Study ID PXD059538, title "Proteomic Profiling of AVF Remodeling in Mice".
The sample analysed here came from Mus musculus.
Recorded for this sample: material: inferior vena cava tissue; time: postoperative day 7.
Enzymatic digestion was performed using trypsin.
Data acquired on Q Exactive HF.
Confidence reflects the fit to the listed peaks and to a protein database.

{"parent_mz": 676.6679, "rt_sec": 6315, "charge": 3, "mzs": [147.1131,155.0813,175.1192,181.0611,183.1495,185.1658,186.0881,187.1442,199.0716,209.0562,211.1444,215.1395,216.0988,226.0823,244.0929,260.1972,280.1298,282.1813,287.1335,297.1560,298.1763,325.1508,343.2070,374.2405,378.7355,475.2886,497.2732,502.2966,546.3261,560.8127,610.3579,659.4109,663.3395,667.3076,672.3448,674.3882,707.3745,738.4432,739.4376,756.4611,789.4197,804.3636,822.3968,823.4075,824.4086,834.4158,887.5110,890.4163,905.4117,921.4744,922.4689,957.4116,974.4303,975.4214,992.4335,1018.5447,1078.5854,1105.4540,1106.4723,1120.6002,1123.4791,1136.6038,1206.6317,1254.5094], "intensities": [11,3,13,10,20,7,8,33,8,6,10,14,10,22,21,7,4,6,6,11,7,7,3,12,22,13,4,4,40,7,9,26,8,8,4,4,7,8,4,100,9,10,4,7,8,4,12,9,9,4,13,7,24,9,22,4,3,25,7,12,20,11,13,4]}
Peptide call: ENVDNLHTSMMPLATNLK
Conf.: 99%
Other possibilities: n/a
Chemical formula: C85H142N24O29S2; Precursor error: +0.1 ppm; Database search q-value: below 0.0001; Organism: Mus musculus; Residues whose order the peaks leave open: E1-N2, V3-L6, T8-S9
Interpreted peaks: {"y1": 147.1131, "int(PL-CO)": 183.1495, "int(PL)": 211.1444, "a2": 216.0988, "b2-H2O": 226.0823, "b2": 244.0929, "y2": 260.1972, "int(PLA)": 282.1813, "int(ATN)": 287.1335, "b3-H2O": 325.1508, "y3": 374.2405, "y7²⁺": 378.7355, "y4": 475.2886, "int(PLATN)": 497.2732, "y5": 546.3261, "int(PLATNL)": 610.3579, "y6": 659.4109, "y12-H2O²⁺": 663.3395, "b6-H2O": 667.3076, "y12²⁺": 672.3448, "y7-NH3": 739.4376, "y7": 756.4611, "b7-H2O": 804.3636, "y15-H2O²⁺": 834.4158, "y8": 887.5110, "b8-H2O": 905.4117, "y9": 1018.5447, "b10-H2O": 1123.4791, "y11": 1206.6317}